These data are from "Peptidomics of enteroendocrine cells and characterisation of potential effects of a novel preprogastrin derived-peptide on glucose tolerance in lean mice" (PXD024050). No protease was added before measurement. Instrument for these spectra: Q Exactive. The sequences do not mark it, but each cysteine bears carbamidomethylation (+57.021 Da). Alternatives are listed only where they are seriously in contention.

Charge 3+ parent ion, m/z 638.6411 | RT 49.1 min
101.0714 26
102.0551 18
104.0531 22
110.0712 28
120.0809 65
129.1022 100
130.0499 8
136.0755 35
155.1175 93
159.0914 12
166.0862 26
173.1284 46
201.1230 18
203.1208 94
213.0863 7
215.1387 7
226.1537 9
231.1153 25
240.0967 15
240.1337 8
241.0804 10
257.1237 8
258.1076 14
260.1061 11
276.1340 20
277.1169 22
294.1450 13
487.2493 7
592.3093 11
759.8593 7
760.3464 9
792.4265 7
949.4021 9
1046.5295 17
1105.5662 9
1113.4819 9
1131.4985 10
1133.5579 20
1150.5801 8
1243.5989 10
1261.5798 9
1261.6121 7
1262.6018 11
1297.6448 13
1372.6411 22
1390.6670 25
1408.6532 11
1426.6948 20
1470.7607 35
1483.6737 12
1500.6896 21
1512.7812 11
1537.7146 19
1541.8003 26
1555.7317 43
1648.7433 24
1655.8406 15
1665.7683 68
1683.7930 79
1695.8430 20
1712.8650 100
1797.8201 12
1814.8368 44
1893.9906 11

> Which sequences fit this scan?
VMQEEFSRDGKALEQF
Probability correct: 99%

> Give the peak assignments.
m/z 101.0714: immonium Q
m/z 102.0551: immonium E
m/z 104.0531: immonium M
m/z 120.0809: immonium F
m/z 166.0862: y1
m/z 203.1208: a2
m/z 231.1153: b2
m/z 276.1340: y2-H2O
m/z 277.1169: y2-NH3
m/z 294.1450: y2
m/z 792.4265: y7
m/z 1046.5295: y9-NH3
m/z 1133.5579: y10-NH3
m/z 1150.5801: y10
m/z 1297.6448: y11
m/z 1426.6948: y12
m/z 1537.7146: y13-H2O
m/z 1555.7317: y13
m/z 1665.7683: y14-H2O
m/z 1683.7930: y14
m/z 1797.8201: y15-NH3
m/z 1814.8368: y15

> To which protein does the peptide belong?
Protein disulfide-isomerase A3 (Pdia3, P27773), residues 337 to 352.